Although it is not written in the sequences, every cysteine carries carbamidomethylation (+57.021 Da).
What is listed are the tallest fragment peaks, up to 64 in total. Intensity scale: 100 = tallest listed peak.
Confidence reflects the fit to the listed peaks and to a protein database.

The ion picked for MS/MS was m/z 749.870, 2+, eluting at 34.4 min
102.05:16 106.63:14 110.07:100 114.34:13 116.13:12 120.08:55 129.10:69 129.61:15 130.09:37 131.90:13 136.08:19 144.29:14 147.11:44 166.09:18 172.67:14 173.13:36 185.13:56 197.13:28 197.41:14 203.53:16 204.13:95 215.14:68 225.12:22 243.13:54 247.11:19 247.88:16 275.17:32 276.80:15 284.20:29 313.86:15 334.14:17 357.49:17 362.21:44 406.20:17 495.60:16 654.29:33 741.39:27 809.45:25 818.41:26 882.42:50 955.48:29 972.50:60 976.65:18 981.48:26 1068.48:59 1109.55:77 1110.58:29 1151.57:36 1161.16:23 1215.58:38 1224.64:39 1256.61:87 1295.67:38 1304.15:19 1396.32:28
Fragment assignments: a1 = 102.05; immonium H = 110.07; immonium F = 120.08; y1-18 = 129.10; y1-17 = 130.09; immonium Y = 136.08; y1 = 147.11; y2 = 204.13; a2 = 215.14; b2-18 = 225.12; b2 = 243.13; y3 = 275.17; y4 = 362.21; y8 = 972.50; y9 = 1109.55; y10 = 1256.61
Ranked matches:
* (+42.01)-SLFHYRQYSAGK (90%)
Matched intensity: 48%
Observed mass: 1497.725 Da

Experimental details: The sample was sourced from Homo sapiens. The proteins had been digested by trypsin. The technique used to fragment the peptides was HCD.